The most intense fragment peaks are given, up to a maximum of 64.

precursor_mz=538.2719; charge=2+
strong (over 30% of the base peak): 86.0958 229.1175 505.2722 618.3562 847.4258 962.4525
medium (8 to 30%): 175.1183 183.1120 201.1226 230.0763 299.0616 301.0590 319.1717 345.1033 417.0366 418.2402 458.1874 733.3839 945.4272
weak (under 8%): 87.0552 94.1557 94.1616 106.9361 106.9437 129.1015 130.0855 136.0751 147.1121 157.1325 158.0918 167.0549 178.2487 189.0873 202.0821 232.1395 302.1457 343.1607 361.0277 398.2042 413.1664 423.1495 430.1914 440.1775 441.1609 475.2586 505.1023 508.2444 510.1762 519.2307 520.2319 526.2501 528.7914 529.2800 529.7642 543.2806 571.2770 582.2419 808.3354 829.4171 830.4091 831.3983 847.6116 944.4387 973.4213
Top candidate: IDNDLSVSGR
Confidence in the match: firm
Mods: none; Elemental formula: C43H74N14O18; Calculated monoisotopic mass: 1074.5306 Da; Bond coverage: 9 of 9; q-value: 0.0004; Peptide ends: one end was not made by the enzyme
Marked peaks: 86.0958 [immonium L/I] | 87.0552 [immonium N] | 158.0918 [y1-NH3] | 175.1183 [y1] | 201.1226 [a2] | 202.0821 [internal DN-CO] | 229.1175 [b2] | 230.0763 [internal DN] | 232.1395 [y2] | 302.1457 [y3-NH3] | 319.1717 [y3] | 343.1607 [b3] | 345.1033 [internal DND] | 418.2402 [y4] | 430.1914 [a4] | 440.1775 [b4-H2O] | 441.1609 [b4-NH3] | 458.1874 [b4] | 505.2722 [y5] | 529.7642 [p-NH3^2] | 543.2806 [a5] | 571.2770 [b5] | 618.3562 [y6] | 733.3839 [y7] | 829.4171 [y8-H2O] | 847.4258 [y8] | 944.4387 [y9-H2O] | 945.4272 [y9-NH3] | 962.4525 [y9]

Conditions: The sample: organism: Saccharomyces cerevisiae. The enzyme used for digestion was trypsin. The peptide ions were fragmented by HCD.